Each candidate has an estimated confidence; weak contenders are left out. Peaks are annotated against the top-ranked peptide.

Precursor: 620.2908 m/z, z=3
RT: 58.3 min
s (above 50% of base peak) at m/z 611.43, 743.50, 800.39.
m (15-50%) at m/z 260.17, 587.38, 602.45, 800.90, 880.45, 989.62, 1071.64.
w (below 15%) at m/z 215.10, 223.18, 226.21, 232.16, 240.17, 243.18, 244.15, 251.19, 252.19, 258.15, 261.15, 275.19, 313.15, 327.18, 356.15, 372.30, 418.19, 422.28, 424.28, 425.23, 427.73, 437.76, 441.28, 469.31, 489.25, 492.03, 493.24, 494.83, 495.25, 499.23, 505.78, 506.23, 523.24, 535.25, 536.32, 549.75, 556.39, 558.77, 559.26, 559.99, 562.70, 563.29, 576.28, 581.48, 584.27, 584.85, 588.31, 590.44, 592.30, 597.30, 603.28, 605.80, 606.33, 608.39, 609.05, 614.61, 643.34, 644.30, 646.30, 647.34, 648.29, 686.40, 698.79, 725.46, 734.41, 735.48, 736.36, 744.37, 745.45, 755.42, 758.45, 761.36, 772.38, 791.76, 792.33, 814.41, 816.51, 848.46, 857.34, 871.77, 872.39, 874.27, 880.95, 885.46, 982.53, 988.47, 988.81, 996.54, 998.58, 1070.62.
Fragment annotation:
275.19 → y2
743.50 → y6
800.39 → y13^2
880.45 → y14^2
587.38 → y14^3
260.17 → b2
648.29 → b5
761.36 → b6
988.47 → b8
558.77 → b9^2
857.34 → b14^2
791.76 → y13-H2O^2
871.77 → y14-H2O^2 or y7
Peptide: VC(+57.02)NNC(+57.02)LLNQPFSHQK
Assignment confidence: 99%
Monoisotopic mass: 1857.8614 Da; Cleavages seen: 8 of 14; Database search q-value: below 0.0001; Observed mass: 1857.851 Da; Order taken from the database: N3-C5, L7-N8, P10-H13

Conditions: This sample is of Prymnesium parvum origin. The digestion used trypsin. The instrument was Orbitrap Fusion, and the fragmentation method was CID. Fragment tolerance: 0.5 m/z.